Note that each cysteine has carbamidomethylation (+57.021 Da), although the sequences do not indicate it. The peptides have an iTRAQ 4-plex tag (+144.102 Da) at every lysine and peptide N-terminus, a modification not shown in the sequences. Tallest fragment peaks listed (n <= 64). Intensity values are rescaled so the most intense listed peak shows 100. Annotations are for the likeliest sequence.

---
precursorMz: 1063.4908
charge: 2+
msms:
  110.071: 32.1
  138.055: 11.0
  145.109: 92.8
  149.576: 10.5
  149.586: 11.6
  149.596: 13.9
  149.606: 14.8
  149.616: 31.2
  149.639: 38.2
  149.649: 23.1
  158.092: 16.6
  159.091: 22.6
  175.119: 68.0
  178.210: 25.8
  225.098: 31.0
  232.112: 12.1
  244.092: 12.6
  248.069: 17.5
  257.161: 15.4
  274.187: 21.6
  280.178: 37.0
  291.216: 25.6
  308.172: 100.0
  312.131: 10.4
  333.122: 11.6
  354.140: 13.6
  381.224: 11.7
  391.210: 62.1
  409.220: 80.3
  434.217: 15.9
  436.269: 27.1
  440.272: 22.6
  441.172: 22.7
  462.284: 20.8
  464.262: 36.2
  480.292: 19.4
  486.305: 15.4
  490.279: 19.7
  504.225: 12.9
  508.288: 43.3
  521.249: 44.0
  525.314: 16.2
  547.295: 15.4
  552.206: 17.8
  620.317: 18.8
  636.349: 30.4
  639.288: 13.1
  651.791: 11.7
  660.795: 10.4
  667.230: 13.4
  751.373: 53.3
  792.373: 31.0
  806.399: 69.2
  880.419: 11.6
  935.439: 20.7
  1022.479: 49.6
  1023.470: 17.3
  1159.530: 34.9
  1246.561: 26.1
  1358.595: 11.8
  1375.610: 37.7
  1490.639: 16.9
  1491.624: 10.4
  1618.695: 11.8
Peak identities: 175.12 -> y1 +R, 274.19 -> y2 +V, 434.22 -> y3 +C, 521.25 -> y4 +S, 620.32 -> y5 +V, 806.40 -> y6 +W, 935.44 -> y7 +E, 1022.48 -> y8 +S, 1159.53 -> y9 +H, 1246.56 -> y10 +S, 1375.61 -> y11 +E, 1490.64 -> y12 +D, 1618.70 -> y13 +Q, 308.17 -> b1 +Y, 409.22 -> b2 +T, 508.29 -> b3 +V, 636.35 -> b4 +Q, 751.37 -> b5 +D, 880.42 -> b6 +E, 660.80 -> b10++, 158.09 -> y1-NH3, 257.16 -> y2-NH3, 504.23 -> y4-NH3, 391.21 -> b2-H2O, 490.28 -> b3-H2O, 651.79 -> b10-H2O++, 280.18 -> a1, 381.22 -> a2, 480.29 -> a3, 225.10 -> internal SH, 244.09 -> internal QD, 248.07 -> internal SC, 312.13 -> internal SHS, 354.14 -> internal ESH, 441.17 -> internal ESHS, 110.07 -> H immonium, 159.09 -> W immonium, 145.11 -> intact tag
Shortlist:
* YTVQDESHSEWVSCVR (prob. 0.99)
Cleavages seen: 15 of 15
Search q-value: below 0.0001
Taxon: Mus musculus
Precursor neutral mass: 2124.967 Da

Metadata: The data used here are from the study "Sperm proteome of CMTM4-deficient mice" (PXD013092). Sample origin: Mus musculus. Conditions of this sample: material: sperm; itraq mix: Cmtm4 knockout and wild type. The protease here was trypsin. The mass spectrometer used for acquisition was Q Exactive.